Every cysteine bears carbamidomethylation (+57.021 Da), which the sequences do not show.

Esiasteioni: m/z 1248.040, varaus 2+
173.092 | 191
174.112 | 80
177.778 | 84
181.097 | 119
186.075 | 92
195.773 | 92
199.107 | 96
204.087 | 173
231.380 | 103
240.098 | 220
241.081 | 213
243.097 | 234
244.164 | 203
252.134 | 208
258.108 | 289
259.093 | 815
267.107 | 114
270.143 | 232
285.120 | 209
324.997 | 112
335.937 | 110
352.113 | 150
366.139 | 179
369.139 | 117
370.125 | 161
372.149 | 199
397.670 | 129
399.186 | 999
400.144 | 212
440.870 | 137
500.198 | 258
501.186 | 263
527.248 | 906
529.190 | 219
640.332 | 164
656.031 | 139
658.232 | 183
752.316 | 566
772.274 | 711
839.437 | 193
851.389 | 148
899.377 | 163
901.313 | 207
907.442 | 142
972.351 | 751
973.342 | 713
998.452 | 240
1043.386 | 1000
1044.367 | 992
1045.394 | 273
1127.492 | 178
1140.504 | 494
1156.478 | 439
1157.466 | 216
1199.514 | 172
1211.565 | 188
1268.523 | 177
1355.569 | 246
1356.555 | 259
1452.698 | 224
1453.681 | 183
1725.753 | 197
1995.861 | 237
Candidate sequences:
  [Carbamyl]-AEQEPTAEQLAQIAAENEEDEH (99%)
Modified residues: carbamylation on the N-terminus | Elemental formula: C101H155N29O45 | Monoisotopic mass: 2494.0732 Da | Backbone bonds with an ion: 15 of 21 | Source protein: Rho GDP-dissociation inhibitor 1 (ARHGDIA, P52565) | Residues: 2-23 | Measured neutral mass: 2494.065 Da
Fragment assignments: 252.134 -> int PTA-H2O | 267.107 -> y2-H2O+ | 270.143 -> int PTA | 285.120 -> y2+ | 372.149 -> b3+ | 399.186 -> int EPTA | 400.144 -> y3+ | 501.186 -> b4+ | 527.248 -> int PTAEQ | 529.190 -> y4+ | 640.332 -> int PTAEQL | 658.232 -> y5+ | 752.316 -> b7-H2O+ | 772.274 -> y6+ | 899.377 -> b8+ | 901.313 -> y7+ | 972.351 -> y8+ | 1043.386 -> y9+ | 1140.504 -> b10+ | 1156.478 -> y10+ | 1211.565 -> b11+ | 1355.569 -> y12+ | 1452.698 -> b13+ | 1725.753 -> y15+

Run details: Source species: Homo sapiens. SILAC-labelled cell lysates mixed, distributed into guanidine hydrochloride denaturant series, hydrogen peroxide oxidation (SPROX), quenched, trypsin digestion, LC-MS/MS on Q Exactive. Conditions of this sample: method: SILAC-SPROX, Q Exactive; silac mixed cell lines: MCF-7 and MDA-MB-231. Acquired with HCD fragmentation.